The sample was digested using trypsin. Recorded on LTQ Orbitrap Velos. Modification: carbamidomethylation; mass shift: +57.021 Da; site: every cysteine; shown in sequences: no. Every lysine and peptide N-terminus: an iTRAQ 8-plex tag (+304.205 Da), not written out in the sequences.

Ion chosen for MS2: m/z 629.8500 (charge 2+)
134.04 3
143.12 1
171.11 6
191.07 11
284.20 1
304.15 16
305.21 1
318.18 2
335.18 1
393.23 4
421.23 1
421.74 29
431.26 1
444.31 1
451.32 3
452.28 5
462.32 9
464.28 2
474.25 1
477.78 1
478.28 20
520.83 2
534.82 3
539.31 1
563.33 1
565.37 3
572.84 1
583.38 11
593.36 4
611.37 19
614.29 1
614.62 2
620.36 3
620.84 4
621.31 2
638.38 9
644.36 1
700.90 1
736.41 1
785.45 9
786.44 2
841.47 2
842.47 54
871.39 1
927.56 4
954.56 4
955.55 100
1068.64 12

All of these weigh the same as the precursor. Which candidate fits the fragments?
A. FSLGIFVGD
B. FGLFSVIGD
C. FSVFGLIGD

C, peptide FSVFGLIGD. Counting the matched b and y ions gives 5 for A, 6 for B and 12 for C.

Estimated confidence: 0.99
Peaks accounted for: y1 134.04 | y2 191.07 | y3 304.15 | y5 474.25 | y6 621.31 | b1 452.28 | b2 539.31 | b3 638.38 | b4 785.45 | b5 842.47 | b6 955.55 | b7 1068.64 | b3-H2O 620.36 | a6 927.56 | parent-H2O(2+) 620.84 | internal GL-CO 143.12 | internal GL 171.11 | internal GLI 284.20 | internal FGL 318.18 | internal FGLI 431.26 | whole tag 305.21